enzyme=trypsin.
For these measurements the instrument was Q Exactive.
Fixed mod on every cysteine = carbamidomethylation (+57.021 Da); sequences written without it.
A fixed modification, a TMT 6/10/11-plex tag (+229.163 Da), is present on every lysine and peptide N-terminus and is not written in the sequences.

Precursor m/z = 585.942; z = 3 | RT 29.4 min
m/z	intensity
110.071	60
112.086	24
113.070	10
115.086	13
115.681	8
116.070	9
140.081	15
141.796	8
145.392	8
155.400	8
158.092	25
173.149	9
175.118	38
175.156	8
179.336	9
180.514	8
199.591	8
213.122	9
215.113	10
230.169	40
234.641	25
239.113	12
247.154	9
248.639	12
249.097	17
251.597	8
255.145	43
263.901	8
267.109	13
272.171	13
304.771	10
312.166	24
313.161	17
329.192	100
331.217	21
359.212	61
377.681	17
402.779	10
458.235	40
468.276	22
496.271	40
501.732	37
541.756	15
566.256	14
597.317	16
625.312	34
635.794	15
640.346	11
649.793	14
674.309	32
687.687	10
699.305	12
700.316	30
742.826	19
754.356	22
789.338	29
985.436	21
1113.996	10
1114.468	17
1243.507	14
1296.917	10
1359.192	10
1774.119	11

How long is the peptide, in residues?
Residues: 13.

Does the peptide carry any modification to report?
No modifications to list.

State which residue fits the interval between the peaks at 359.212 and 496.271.
The difference is 137.059, which corresponds to histidine (H), residue mass 137.059.

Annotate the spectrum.
175.118: y1, 272.171: y2, 329.192: y3, 458.235: y4, 674.309: y6, 789.338: y7, 501.732: y9^2, 566.256: y10^2, 699.305: y12^2, 359.212: b1, 496.271: b2, 248.639: b2^2, 625.312: b3, 313.161: b3^2, 754.356: b4, 377.681: b4^2, 541.756: b7^2, 649.793: b9^2, 742.826: b11^2, 158.092: y1-NH3, 255.145: y2-NH3, 312.166: y3-NH3, 985.436: y9-NH3, 1114.468: y10-NH3, 1243.507: y11-NH3, 331.217: a1, 468.276: a2, 597.317: a3, 239.113: HE-CO internal, 249.097: HE-H2O internal, 267.109: HE internal, 110.071: immonium H, 112.086: immonium R-NH3, 230.169: intact tag

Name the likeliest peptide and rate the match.
EHEEGRDSEEGPR
Estimated probability: 99%

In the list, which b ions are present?
b1, b2, b3, b4, b7, b9 and b11.

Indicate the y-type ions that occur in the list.
y1, y2, y3, y4, y6, y7, y9, y10 and y12.

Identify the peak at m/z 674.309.
You are looking at y6 at m/z 674.309, which corresponds to the last 6 residues (SEEGPR), charge 1+.